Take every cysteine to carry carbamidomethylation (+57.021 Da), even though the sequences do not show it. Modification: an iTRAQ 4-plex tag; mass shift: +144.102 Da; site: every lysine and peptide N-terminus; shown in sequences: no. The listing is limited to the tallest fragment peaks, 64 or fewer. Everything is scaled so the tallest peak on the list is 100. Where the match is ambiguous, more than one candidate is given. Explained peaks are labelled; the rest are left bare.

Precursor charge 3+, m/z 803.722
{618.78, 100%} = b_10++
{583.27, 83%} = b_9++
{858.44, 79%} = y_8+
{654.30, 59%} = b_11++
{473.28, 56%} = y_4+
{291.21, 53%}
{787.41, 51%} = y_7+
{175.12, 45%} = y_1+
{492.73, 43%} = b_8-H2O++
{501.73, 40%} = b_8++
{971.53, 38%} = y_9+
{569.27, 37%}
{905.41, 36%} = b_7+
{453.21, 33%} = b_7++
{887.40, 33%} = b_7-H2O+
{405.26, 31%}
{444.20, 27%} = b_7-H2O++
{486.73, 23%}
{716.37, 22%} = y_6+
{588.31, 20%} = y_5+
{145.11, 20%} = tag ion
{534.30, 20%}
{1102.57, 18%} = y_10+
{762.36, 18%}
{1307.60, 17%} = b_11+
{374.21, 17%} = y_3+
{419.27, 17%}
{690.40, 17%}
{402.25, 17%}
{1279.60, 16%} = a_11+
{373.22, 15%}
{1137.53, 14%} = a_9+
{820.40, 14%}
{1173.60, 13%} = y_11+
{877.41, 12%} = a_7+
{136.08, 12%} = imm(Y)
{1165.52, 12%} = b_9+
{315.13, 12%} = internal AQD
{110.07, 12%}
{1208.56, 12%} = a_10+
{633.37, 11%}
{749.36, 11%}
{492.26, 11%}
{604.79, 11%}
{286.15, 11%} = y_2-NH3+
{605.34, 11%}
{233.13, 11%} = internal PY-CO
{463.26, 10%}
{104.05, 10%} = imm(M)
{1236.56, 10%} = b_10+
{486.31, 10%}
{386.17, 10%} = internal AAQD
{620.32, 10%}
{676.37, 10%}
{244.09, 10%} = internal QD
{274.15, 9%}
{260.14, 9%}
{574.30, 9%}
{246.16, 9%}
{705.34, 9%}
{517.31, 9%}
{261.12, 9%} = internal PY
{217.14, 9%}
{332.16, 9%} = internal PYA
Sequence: ADRDESSPYAAMLAAQDVAQR
Assignment confidence: 99%
Elemental formula: C97[13C]3H161N30[15N]O36S
Theoretical neutral mass: 2408.1512 Da
Share of listed intensity explained: 70%
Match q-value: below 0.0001
Source protein: Small ribosomal subunit protein uS11 (Rps14, P62264)
Residues: 64-84
Precursor neutral mass: 2408.144 Da
Stretches of unproven order: A1-S7, A19-Q20

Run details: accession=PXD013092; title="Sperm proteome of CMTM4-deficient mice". This sample is of Mus musculus origin. Sample conditions: material: sperm; itraq mix: Cmtm4 knockout and wild type. Proteolytic enzyme: trypsin. Tandem mass spectra were obtained on Q Exactive.